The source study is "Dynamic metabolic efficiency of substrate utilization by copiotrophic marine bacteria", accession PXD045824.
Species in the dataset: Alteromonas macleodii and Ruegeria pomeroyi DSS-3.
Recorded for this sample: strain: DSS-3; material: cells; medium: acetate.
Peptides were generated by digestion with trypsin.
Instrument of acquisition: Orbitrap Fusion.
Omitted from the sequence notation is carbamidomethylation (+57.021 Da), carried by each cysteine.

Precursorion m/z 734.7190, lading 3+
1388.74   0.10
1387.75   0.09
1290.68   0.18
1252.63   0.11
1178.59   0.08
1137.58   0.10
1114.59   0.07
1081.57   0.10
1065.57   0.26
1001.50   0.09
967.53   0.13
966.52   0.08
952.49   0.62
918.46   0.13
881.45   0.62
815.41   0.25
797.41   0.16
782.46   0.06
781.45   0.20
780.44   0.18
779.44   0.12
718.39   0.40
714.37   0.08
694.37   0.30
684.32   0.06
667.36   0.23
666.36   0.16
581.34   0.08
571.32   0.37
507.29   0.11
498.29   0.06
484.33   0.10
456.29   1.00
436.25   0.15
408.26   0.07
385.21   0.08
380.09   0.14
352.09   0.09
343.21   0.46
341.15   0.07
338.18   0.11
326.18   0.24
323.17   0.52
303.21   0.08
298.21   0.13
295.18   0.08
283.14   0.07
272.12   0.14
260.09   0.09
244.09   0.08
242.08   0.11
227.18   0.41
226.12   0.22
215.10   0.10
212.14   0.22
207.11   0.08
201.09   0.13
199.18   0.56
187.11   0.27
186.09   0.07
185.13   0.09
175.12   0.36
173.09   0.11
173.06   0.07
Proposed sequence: IIAEATDTPPQIAYFDIPAR
Conf.: very strong
Chemical formula: C101H156N24O31
Monoisotopic mass: 2201.1368 Da
Matched intensity: 68%
Bonds covered: 14 of 19
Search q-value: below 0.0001
Marked peaks: 175.12 is y(1) +R, 343.21 is y(3) +PA, 456.29 is y(4) +I, 571.32 is y(5) +D, 718.39 is y(6) +F, 881.45 is y(7) +Y, 952.49 is y(8) +A, 1065.57 is y(9) +I, 1290.68 is y(11) +PQ, 1387.75 is y(12) +P, 694.37 is y(12)²⁺, 227.18 is b(2) +II, 298.21 is b(3) +A, 498.29 is b(5) +EA, 714.37 is b(7) +TD, 815.41 is b(8) +T, 1137.58 is b(11) +PPQ, 326.18 is y(3)-NH3, 797.41 is b(8)-H2O, 199.18 is a(2), 173.09 is internal AT, 185.13 is internal IA, 201.09 is internal AE, 226.12 is internal PQ, 272.12 is internal AEA, 323.17 is internal PPQ, 385.21 is internal IAEA, 436.25 is internal PPQI, 507.29 is internal PPQIA